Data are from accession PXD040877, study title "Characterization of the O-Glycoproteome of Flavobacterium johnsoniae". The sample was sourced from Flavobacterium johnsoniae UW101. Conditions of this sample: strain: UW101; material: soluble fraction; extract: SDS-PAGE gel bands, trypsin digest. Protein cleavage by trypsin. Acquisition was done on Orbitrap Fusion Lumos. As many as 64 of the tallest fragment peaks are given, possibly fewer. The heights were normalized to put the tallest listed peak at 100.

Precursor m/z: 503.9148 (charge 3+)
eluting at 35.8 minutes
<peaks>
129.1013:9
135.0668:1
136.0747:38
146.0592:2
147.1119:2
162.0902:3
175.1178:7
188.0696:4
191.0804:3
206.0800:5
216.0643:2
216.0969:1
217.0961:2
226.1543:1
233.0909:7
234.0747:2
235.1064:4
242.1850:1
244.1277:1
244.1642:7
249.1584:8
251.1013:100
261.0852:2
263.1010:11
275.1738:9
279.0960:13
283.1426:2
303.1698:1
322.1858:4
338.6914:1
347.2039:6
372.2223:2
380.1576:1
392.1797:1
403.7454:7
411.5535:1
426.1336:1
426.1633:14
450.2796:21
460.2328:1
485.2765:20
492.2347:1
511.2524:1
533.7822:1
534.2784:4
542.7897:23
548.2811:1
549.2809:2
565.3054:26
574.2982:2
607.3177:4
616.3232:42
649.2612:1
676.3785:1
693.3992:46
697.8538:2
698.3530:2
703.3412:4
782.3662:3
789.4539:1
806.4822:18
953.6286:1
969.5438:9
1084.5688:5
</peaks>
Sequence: DYFDYIKDKFR (0.99)
Modified residues: none; Elemental formula: C72H100N16O20; Theoretical neutral mass: 1508.7300 Da; Error: -4.9 ppm; Explained intensity: 83%; Bond coverage: 10 of 10; Species: Flavobacterium johnsoniae; Precursor neutral mass: 1508.723 Da
Identified fragments: 136.07 -> Imm-Y, 175.12 -> y1, 235.11 -> FD-CO internal, 242.19 -> IK internal, 244.13 -> KD internal, 251.10 -> a2, 261.09 -> b2-H2O, 263.10 -> FD internal, 279.10 -> b2, 322.19 -> y2, 338.69 -> y5-NH3^2, 347.20 -> y5^2, 372.22 -> KDK internal, 392.18 -> DYI internal, 403.75 -> y6^2, 426.16 -> b3, 450.28 -> y3, 485.28 -> y7^2, 533.78 -> y8-H2O^2, 534.28 -> y8-NH3^2, 542.79 -> y8^2, 548.28 -> y4-NH3, 565.31 -> y4, 607.32 -> y9-H2O^2, 616.32 -> y9^2, 676.38 -> y5-NH3, 693.40 -> y5, 697.85 -> y10^2, 698.35 -> y10^2 iso1, 789.45 -> y6-NH3, 806.48 -> y6, 969.54 -> y7, 1084.57 -> y8